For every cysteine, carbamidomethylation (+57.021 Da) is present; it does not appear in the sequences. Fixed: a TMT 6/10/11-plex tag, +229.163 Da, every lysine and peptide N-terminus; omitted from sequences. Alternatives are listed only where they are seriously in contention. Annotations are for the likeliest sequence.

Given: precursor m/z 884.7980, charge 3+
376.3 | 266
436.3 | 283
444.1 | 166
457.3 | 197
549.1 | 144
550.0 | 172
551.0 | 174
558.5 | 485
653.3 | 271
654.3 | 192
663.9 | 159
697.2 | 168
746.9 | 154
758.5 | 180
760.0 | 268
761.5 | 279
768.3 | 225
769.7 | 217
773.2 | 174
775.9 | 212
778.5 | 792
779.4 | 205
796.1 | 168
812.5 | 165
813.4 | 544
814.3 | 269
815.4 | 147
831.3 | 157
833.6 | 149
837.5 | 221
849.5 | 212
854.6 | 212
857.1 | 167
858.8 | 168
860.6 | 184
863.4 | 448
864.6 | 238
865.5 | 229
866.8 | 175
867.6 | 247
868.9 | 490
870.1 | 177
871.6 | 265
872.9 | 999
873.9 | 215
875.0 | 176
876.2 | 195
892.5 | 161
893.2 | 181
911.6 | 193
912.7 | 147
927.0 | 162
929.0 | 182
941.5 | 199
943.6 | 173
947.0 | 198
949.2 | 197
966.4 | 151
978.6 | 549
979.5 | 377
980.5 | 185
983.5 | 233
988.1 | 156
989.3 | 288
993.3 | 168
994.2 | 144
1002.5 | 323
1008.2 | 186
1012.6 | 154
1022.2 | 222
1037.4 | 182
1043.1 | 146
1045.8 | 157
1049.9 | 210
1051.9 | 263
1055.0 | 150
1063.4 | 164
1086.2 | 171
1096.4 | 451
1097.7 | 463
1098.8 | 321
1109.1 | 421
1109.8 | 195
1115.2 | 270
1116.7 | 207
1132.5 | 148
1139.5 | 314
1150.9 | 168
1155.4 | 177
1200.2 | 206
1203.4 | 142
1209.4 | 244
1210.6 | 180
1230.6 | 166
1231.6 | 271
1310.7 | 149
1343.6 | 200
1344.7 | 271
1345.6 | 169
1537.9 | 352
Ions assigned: y3+ +FNR = 436.3 | y7+ = 892.5 | y8+ +S = 979.5 | y9+ +H = 1116.7 | y10+ +D = 1231.6 | y11+ +I = 1344.7 | y18++ = 1049.9 | b2+ +IN = 457.3 | b5+ +PVC = 813.4 | b8+ +PAD = 1096.4 | b13++ = 837.5 | b18++ = 1109.1 | b5+ iso1 = 814.3 | y8+ iso1 = 980.5 | y11+ iso1 = 1345.6
Proposed peptide: INPVCPADLVIDHSIQ(deam)VDFNR 65%; or IN(deam)PVCPADLVIDHSIQVDFNR 10%; or INPVCPADLVIDHSIQVDFNR isolated at M+1 10%; or anything else 15%
Organism: Mus musculus

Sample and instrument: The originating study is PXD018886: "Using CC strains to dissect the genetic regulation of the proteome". The sample was taken from Mus musculus. Sample conditions: material: liver; strain: Collaborative Cross inbred strains (mixed); mixed: 10 Collaborative Cross mice of both sexes plus pooled reference channel. Protease used: trypsin. Instrument and fragmentation method: Orbitrap Fusion Lumos, CID. Fragments were measured at unit resolution, so match them within 0.5 m/z.